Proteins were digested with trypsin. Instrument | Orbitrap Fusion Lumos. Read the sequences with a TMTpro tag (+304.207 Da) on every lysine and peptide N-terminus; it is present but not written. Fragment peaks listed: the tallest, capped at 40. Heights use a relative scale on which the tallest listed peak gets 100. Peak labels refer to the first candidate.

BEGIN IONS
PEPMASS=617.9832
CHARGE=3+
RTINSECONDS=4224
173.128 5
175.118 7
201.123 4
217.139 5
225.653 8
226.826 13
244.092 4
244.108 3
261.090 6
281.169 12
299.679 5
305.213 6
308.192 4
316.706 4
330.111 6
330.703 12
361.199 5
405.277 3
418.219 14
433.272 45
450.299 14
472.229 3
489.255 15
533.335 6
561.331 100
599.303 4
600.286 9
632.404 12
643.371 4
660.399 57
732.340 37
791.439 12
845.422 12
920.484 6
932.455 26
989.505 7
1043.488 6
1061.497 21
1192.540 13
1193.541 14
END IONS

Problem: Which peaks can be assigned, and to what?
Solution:
mz,ion
173.128,internal-SL-CO
175.118,y1+
201.123,internal-SL
244.092,internal-DQ
244.108,internal-GW
261.090,internal-ME
305.213,tag ion
361.199,y2+
405.277,a1+
418.219,y3+
433.272,b1+
472.229,y4-NH3+
489.255,y4+
533.335,a2+
561.331,b2+
600.286,y5-NH3+
632.404,a3+
643.371,b3-NH3+
660.399,b3+
732.340,y6+
791.439,b4+
845.422,y7+
920.484,b5+
932.455,y8+
989.505,b6-H2O+
1043.488,y9-H2O+
1061.497,y9+
1192.540,y10+
1193.541,y10+ isotope

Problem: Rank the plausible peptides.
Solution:
1) QQVMESLDQAGWR, almost certain, 99%

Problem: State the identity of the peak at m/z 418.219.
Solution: That peak, m/z 418.219, is y3+: the last 3 residues (GWR), charge 1+.

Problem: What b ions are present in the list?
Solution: b1, b2, b3, b4 and b5.